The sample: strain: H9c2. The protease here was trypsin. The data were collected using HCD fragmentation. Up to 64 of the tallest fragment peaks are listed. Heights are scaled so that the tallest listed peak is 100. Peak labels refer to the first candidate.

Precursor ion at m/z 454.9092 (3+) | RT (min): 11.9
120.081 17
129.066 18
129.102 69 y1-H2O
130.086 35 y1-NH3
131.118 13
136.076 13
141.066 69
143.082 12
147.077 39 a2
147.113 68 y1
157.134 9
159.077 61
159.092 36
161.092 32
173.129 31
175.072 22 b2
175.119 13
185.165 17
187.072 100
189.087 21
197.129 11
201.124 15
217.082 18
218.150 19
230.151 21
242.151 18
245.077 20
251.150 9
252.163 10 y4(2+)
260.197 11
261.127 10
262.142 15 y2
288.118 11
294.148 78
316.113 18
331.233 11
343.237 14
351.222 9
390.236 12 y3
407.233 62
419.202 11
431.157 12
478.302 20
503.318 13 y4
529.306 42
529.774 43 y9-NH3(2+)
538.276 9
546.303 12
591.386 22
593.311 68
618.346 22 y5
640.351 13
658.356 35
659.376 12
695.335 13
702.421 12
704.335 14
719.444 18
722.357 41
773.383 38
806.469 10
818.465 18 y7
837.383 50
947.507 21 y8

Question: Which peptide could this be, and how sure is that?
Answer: SSLQESLDLKDK
P(correct): 99%
Also possible: none
Probably mixed in: ADEWLM(ox)K [z=2] - b2 187.072, y2 294.148, b3 316.113, y3 407.233, y4 593.311, y5 722.357, y6 837.383